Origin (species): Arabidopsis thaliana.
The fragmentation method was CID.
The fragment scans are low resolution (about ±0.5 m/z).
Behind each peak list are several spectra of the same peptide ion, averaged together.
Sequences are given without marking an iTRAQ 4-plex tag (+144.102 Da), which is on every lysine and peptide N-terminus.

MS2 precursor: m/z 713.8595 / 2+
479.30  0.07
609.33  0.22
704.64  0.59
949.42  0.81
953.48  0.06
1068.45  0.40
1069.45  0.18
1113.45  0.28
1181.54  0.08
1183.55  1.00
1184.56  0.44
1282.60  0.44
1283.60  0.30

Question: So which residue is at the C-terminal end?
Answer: That is arginine (R).

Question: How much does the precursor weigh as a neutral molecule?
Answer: Take the m/z, subtract 1.00728, multiply what remains by 2, and you get 1425.704 Da.

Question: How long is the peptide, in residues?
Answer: Residues: 11.

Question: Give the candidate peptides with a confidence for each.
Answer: VAYMDTQDIAR
Estimated confidence: 0.99
Could also be: none found

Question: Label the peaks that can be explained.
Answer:
ion	m/z
b4	609.33
p-18^2+	704.64
y8	949.42
b7	953.48
b8	1068.45
b8 13C	1069.45
b9	1181.54
y10	1183.55
y10 13C	1184.56

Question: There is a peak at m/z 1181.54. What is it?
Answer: What appears at m/z 1181.54 is b9, namely the first 9 residues (VAYMDTQDI), charge 1+.

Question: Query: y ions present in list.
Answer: y8 and y10.

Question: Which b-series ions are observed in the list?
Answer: b4, b7, b8 and b9.